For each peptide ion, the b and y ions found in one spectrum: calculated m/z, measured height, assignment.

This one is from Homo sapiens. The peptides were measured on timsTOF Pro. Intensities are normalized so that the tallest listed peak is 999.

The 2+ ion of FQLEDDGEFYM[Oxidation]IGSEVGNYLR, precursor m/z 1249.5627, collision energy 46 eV
276.134 239 b2
288.203 440 y2
389.218 574 b3
451.266 567 y3
518.261 455 b4
565.309 477 y4
622.331 462 y5
633.288 388 b5
721.399 649 y6
748.315 350 b6
805.336 515 b7
850.442 999 y7
934.379 537 b8
937.474 470 y8
994.495 432 y9
1081.447 679 b9
1107.579 82 y10
1244.511 470 b10
1254.615 500 y11
1391.546 477 b11
1417.678 171 y12
1504.630 194 b12
1564.746 75 y13

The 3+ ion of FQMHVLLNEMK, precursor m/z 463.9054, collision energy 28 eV
261.123 298 y4^2+
276.134 348 b2
278.153 645 y2
374.207 62 y6^2+
407.175 606 b3
407.196 264 y3
435.239 421 b7^2+
492.260 399 b8^2+
492.271 270 y8^2+
521.239 701 y4
544.234 342 b4
557.791 517 y9^2+
634.323 685 y5
643.302 511 b5
747.407 999 y6
756.386 359 b6
846.475 331 y7
869.470 275 b7
983.513 62 b8
983.534 56 y8

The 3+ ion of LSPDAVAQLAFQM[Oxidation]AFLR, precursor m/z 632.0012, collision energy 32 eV
201.123 668 b2
288.203 709 y2
391.205 837 y6^2+
413.203 344 b4
435.271 310 y3
484.240 310 b5
500.258 405 y8^2+
506.309 607 y4
583.309 270 b6
653.344 439 y5
654.346 601 b7
781.403 999 y6
782.404 405 b8
895.488 263 b9
928.471 263 y7
999.508 412 y8
1112.592 175 y9
1113.594 155 b11
1240.651 162 y10
1311.688 149 y11

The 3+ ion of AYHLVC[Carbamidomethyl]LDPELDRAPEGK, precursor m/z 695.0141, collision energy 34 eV
329.188 461 y6^2+
372.167 987 b3
372.679 387 b6^2+
429.221 201 b7^2+
430.230 194 y4
443.243 186 y8^2+
485.251 395 b4
486.734 302 b8^2+
501.267 263 y5
556.291 999 y10^2+
584.319 228 b5
599.782 225 b10^2+
613.804 356 y11^2+
657.368 93 y6
670.346 469 y12^2+
744.350 236 b6
750.362 143 y13^2+
772.395 221 y7
791.888 356 b13^2+
799.896 391 y14^2+
856.438 426 y15^2+
857.434 294 b7
885.479 186 y8
924.967 290 y16^2+
940.454 182 b16^2+
968.965 108 b17^2+
972.461 294 b8
1014.521 89 y9
1111.574 271 y10
1198.556 190 b10
1226.601 190 y11

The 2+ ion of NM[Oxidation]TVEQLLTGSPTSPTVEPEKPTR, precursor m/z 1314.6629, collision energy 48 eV
276.167 999 y2
501.314 466 y4
719.303 183 b6
727.410 200 y6
1190.572 183 b11

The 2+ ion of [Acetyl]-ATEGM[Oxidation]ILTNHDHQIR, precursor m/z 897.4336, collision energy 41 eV
288.203 999 y2
401.167 746 b4
416.262 578 y3
548.202 650 b5
553.320 253 y4
661.286 650 b6
668.347 493 y5
805.406 614 y6
919.449 734 y7
1020.497 253 y8
1126.520 132 b10
1133.581 530 y9
1241.547 313 b11
1246.665 277 y10
1393.700 638 y11

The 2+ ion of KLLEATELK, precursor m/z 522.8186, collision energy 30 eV
242.186 72 b2
260.197 228 y2
355.270 120 b3
389.239 146 y3
484.313 153 b4
490.287 368 y4
555.350 329 b5
561.324 306 y5
656.398 156 b6
690.367 456 y6
785.440 319 b7
803.451 999 y7
898.524 283 b8
916.535 482 y8

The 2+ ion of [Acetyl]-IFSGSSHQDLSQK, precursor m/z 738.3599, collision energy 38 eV
275.171 311 y2
303.170 236 b2
362.203 795 y3
390.202 601 b3
447.224 419 b4
475.287 999 y4
590.314 634 y5
718.373 548 y6
758.347 881 b7
855.432 709 y7
886.405 644 b8
942.464 344 y8
1001.432 269 b9
1029.496 591 y9
1086.517 644 y10
1114.516 548 b10
1173.549 730 y11
1201.548 118 b11
1320.618 107 y12